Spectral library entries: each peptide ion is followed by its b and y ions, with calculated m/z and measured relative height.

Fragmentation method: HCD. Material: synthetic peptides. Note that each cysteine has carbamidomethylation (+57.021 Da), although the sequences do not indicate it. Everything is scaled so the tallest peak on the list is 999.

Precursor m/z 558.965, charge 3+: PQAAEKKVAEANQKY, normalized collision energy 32
- 226.119|999 <b2>
- 725.388|999 <y13++>
- 426.751|444 <b8++>
- 683.360|444 <b13++>
- 823.394|444 <y7>
- 377.216|389 <b7++>
- 789.418|389 <y14++>
- 182.081|333 <y1>
- 297.156|333 <b3>
- 310.176|333 <y2>
- 619.330|333 <b12++>
- 689.870|278 <y12++>
- 922.463|278 <y8>
- 462.269|222 <b9++>
- 497.235|222 <b5>
- 562.309|222 <b11++>
- 589.830|222 <y10++>
- 623.315|222 <y5>
- 525.783|166 <y9++>
- 526.790|166 <b10++>
- 625.330|166 <b6>
- 747.407|166 <b14++>
- 752.357|166 <y6>
- 368.193|111 <b4>
- 552.278|111 <y4>
- 438.235|55 <y3>
- 654.351|55 <y11++>

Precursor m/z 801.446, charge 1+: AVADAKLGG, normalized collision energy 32
- 669.393|999 <b7>
- 357.177|729 <b4>
- 428.214|589 <b5>
- 171.113|450 <b2>
- 374.240|410 <y4>
- 445.277|280 <y5>
- 556.309|230 <b6>
- 242.150|180 <b3>
- 726.414|150 <b8>
- 560.304|80 <y6>
- 631.341|80 <y7>
- 246.145|50 <y3>

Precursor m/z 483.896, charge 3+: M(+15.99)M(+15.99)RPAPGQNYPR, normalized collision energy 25
- 416.209|999 <y7++>
- 619.269|689 <b5>
- 549.278|669 <y4>
- 310.138|509 <b5++>
- 734.358|380 <y6>
- 831.411|350 <y7>
- 435.235|260 <y3>
- 272.172|230 <y2>
- 578.305|210 <y10++>
- 451.205|190 <b8++>
- 677.337|190 <y5>
- 387.175|160 <b7++>
- 508.226|120 <b9++>
- 773.343|110 <b7>
- 651.822|90 <y11++>
- 339.172|70 <y5++>
- 358.665|70 <b6++>
- 226.093|50 <b3++>
- 451.179|50 <b3>
- 500.254|50 <y9++>
- 275.143|40 <y4++>
- 589.758|40 <b10++>
- 901.402|40 <b8>
- 175.119|30 <y1>
- 274.620|30 <b4++>
- 295.078|30 <b2>
- 1015.445|20 <b9>

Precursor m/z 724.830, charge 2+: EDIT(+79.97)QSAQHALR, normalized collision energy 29
- 782.427|999 <y7>
- 695.395|410 <y6>
- 496.299|400 <y4>
- 910.485|290 <y8>
- 245.077|280 <b2>
- 359.240|280 <y3>
- 624.358|270 <y5>
- 175.119|200 <y1>
- 288.203|140 <y2>
- 602.795|80 <y10++>
- 455.746|70 <y8++>
- 358.161|60 <b3>
- 1091.499|50 <y9>
- 660.309|40 <y11++>
- 546.253|30 <y9++>
- 1090.420|20 <b9>

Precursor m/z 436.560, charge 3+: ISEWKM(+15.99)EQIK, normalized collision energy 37
- 147.113|999 <y1>
- 664.333|628 <y5>
- 260.197|485 <y2>
- 792.428|400 <y6>
- 517.298|342 <y4>
- 489.758|257 <y7++>
- 388.255|200 <y3>
- 201.123|171 <b2>
- 396.718|171 <y6++>
- 978.508|114 <y7>
- 597.795|86 <y9++>

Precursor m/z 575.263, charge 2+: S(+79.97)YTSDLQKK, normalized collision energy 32
- 718.409|999 <y6>
- 819.457|909 <y7>
- 147.113|719 <y1>
- 275.208|519 <y2>
- 631.377|460 <y5>
- 516.350|410 <y4>
- 410.232|300 <y7++>
- 403.266|150 <y3>
- 491.764|130 <y8++>
- 331.069|110 <b2>
- 432.117|70 <b3>

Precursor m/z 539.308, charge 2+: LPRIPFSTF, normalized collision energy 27
- 811.482|999 <b7>
- 267.134|889 <y2>
- 166.086|819 <y1>
- 724.450|729 <b6>
- 912.530|639 <b8>
- 480.329|310 <b4>
- 456.769|200 <b8++>
- 964.525|200 <y8>
- 598.287|170 <y5>
- 482.766|160 <y8++>
- 354.166|120 <y3>
- 406.245|110 <b7++>
- 367.245|90 <b3>
- 867.472|90 <y7>
- 289.195|60 <b5++>
- 362.729|50 <b6++>
- 211.144|40 <b2>
- 577.382|40 <b5>
- 711.371|30 <y6>

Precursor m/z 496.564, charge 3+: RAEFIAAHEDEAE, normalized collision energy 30
- 635.297|999 <b11++>
- 148.060|829 <y1>
- 570.775|699 <b10++>
- 670.815|350 <b12++>
- 219.098|230 <y2>
- 513.262|230 <b9++>
- 759.415|230 <b7>
- 448.741|200 <b8++>
- 504.257|160 <b4>
- 617.341|80 <b5>
- 688.378|70 <b6>
- 357.188|50 <b3>
- 896.474|50 <b8>